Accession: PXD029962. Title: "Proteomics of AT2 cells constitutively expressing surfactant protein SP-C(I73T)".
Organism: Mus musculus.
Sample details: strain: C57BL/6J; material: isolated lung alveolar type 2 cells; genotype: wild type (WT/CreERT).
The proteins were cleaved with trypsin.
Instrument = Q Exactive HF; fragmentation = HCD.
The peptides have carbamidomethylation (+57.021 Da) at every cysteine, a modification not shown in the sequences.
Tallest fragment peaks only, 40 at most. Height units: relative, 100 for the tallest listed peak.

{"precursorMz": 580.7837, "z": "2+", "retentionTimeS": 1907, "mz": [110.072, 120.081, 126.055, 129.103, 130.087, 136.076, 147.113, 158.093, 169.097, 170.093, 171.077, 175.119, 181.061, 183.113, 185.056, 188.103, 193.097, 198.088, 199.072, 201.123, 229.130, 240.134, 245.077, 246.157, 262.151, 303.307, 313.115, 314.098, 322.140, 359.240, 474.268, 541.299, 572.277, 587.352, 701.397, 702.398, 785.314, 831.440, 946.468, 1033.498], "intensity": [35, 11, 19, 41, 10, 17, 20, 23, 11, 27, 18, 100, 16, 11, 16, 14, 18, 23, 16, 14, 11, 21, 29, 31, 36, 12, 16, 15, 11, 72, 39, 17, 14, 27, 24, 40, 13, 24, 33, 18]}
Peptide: QSDENLDLAR
P(correct): 0.99
Formula: C46H77N15O20
Precursor error: +5.1 ppm
Bond coverage: 6 of 9
Protein: Lon protease homolog, mitochondrial (Lonp1, Q8CGK3)
Order taken from the database: Q1-E4
Peak labels: 175.119: y1 +R, 246.157: y2 +A, 359.240: y3 +L, 474.268: y4 +D, 587.352: y5 +L, 701.397: y6 +N, 158.093: y1-NH3, 229.130: y2-NH3, 198.088: b2-H2O, 199.072: b2-NH3, 313.115: b3-H2O, 314.098: b3-NH3, 188.103: a2, 245.077: int. DE